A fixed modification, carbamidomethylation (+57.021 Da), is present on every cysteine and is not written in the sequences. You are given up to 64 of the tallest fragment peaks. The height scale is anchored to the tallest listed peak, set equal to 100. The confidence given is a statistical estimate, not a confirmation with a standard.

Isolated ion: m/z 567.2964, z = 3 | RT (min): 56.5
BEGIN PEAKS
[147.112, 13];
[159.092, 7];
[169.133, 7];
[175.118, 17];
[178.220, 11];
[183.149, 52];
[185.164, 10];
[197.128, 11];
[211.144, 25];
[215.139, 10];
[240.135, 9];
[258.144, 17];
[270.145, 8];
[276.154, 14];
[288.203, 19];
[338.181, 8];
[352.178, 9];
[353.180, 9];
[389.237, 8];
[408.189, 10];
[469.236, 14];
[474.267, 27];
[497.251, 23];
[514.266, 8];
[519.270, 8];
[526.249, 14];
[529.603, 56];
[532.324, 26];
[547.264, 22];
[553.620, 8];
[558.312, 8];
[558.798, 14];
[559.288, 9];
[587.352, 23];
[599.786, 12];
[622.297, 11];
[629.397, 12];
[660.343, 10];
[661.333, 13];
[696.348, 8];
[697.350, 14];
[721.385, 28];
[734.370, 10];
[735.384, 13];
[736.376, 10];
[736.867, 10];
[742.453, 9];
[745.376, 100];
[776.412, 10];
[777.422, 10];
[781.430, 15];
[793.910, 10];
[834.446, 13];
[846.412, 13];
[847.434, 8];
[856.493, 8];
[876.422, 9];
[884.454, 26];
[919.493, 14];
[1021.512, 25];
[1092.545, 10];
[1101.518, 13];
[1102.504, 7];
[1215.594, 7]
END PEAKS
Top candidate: LPPATQAHYGGAFLT(fo)K - 90%
Modified residues: formylation on T15; Elemental formula: C79H118N20O22; Bond coverage: 11 of 15; Taxon: Homo sapiens; Stretches of unproven order: P3-A4, T5-Q6, A12-F13
Fragment ions: 147.112 is y1 | 183.149 is a2 | 211.144 is b2 | 258.144 is y2-H2O | 270.145 is internal PAT | 276.154 is y2 | 389.237 is y3 | 469.236 is internal PATQA | 497.251 is y14+++ | 529.603 is y15+++ | 547.264 is b11++ | 661.333 is y12++ | 721.385 is y7 | 736.376 is y14-H2O++ | 736.867 is y14-NH3++ | 745.376 is y14++ | 793.910 is y15++ | 884.454 is y8 | 1021.512 is y9 | 1092.545 is y10

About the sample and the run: The sample was sourced from Homo sapiens. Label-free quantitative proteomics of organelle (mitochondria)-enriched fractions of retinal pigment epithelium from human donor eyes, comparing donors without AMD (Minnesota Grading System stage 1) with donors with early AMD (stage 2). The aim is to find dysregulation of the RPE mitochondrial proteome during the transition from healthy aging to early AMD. Experimental condition: material: retinal pigment epithelium, organelle-enriched fraction; clinical group: no AMD (Minnesota Grading System stage 1). The proteins had been digested by trypsin. The experiment used Orbitrap Fusion Lumos as its mass spectrometer.